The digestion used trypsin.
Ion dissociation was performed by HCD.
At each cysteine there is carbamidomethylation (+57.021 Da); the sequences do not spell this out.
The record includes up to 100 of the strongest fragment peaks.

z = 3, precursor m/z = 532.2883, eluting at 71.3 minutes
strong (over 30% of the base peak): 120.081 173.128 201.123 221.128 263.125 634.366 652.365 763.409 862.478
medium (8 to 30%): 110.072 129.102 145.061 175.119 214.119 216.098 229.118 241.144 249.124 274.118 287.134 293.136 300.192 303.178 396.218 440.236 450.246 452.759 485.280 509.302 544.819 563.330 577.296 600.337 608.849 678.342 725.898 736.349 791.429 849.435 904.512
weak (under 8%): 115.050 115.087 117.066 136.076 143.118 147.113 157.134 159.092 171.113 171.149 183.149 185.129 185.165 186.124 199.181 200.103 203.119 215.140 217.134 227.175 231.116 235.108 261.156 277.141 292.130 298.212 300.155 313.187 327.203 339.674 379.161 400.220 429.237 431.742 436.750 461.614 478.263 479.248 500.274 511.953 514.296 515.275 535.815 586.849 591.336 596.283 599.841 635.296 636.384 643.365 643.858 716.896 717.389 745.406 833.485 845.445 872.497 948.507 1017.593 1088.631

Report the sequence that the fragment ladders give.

Converting the precursor at m/z 532.2883 (3+) to neutral mass gives 1593.843 Da.

We read the y series from the C-terminus, starting from water plus a proton (19.018):
y1 175.119: +156.101 = R
y2 303.178: +128.059 = Q
y3 440.236: +137.058 = H
y4 577.296: +137.060 = H
y5 678.342: +101.046 = T
y6 791.429: +113.087 = L/I
y7 904.512: +113.083 = L/I
y8 1017.593: +113.081 = L/I
y9 1088.631: +71.038 = A
The last y ion falls 506.22 short of MH+, which corresponds to a stretch that the mass alone does not identify

Take a proton (1.007) as the start and read the b series from the N-terminus:
b 145.061: +144.054 = a gap, perhaps G + S
b 292.130: +147.069 = F
b 379.161: +87.031 = S

b 379.161 plus y 1088.631 differs from the neutral mass plus two protons by 128.07 = Q

What the steps support is [144.054]FSQALLLTHHQR; they leave the rest open. L = Leu or Ile.

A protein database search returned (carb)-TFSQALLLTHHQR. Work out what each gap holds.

(carb)-T weighs 144.053, for the gap of 144.054.
The whole peptide comes to 1593.838 Da, against 1593.843 measured.

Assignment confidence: 99%
Interpreted peaks:
175.119 y1 +R
303.178 y2 +Q
440.236 y3 +H
577.296 y4 +H
678.342 y5 +T
339.674 y5(2+)
791.429 y6 +L
396.218 y6(2+)
904.512 y7 +L
452.759 y7(2+)
1017.593 y8 +L
509.302 y8(2+)
1088.631 y9 +A
544.819 y9(2+)
608.849 y10(2+) +Q
652.365 y11(2+) +S
725.898 y12(2+) +F
145.061 b1 +(carb)-T
292.130 b2 +F
379.161 b3 +S
535.815 y9-18(2+)
599.841 y10-18(2+)
600.337 y10-17(2+)
643.365 y11-18(2+)
643.858 y11-17(2+)
716.896 y12-18(2+)
717.389 y12-17(2+)
274.118 b2-18
117.066 a1
287.134 internal SQA
298.212 internal ALL
313.187 internal QAL
400.220 internal SQAL
110.072 imm(H)
120.081 imm(F)